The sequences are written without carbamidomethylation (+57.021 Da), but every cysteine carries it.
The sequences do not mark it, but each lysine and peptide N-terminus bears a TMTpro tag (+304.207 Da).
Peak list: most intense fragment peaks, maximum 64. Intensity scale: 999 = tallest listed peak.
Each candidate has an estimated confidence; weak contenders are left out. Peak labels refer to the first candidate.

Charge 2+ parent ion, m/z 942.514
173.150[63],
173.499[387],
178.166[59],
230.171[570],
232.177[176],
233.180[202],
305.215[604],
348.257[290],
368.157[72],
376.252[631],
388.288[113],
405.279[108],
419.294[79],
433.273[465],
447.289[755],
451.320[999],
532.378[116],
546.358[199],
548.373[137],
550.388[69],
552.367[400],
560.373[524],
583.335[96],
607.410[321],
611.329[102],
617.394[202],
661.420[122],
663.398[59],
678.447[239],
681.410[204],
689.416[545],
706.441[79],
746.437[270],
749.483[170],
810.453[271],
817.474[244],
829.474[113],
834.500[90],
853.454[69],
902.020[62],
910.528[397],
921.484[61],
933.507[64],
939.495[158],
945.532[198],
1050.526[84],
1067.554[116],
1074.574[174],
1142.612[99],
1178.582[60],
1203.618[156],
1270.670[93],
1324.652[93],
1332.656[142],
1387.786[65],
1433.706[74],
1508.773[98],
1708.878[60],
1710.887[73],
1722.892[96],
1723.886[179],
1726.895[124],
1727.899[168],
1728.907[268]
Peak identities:
m/z 451.320: y1 +K
m/z 552.367: y2 +T
m/z 681.410: y3 +E
m/z 810.453: y4 +E
m/z 939.495: y5 +E
m/z 1067.554: y6 +Q
m/z 1324.652: y8 +EQ
m/z 1508.773: y10 +AL
m/z 376.252: b1 +A
m/z 447.289: b2 +A
m/z 560.373: b3 +L
m/z 689.416: b4 +E
m/z 817.474: b5 +Q
m/z 945.532: b6 +Q
m/z 1074.574: b7 +E
m/z 1203.618: b8 +E
m/z 1332.656: b9 +E
m/z 1433.706: b10 +T
m/z 663.398: y3-H2O
m/z 921.484: y5-H2O
m/z 1050.526: y6-NH3
m/z 1178.582: y7-NH3
m/z 348.257: a1
m/z 419.294: a2
m/z 532.378: a3
m/z 661.420: a4
m/z 933.507: prec-H2O++
m/z 305.215: whole tag
Sequence: AALEQQEEETK
ID confidence: 99%
PTMs: only the fixed ones
Bonds covered: 10 of 10
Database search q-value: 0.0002
Protein match: KN motif and ankyrin repeat domains 4 (Kank4, D4A6X3)
Precursor neutral mass: 1883.013 Da

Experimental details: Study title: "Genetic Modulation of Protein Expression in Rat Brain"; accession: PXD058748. Sample species: Rattus norvegicus. Recorded for this sample: material: whole brain. Proteins were cut into peptides with trypsin. Note that the data were acquired on Orbitrap Fusion with HCD fragmentation.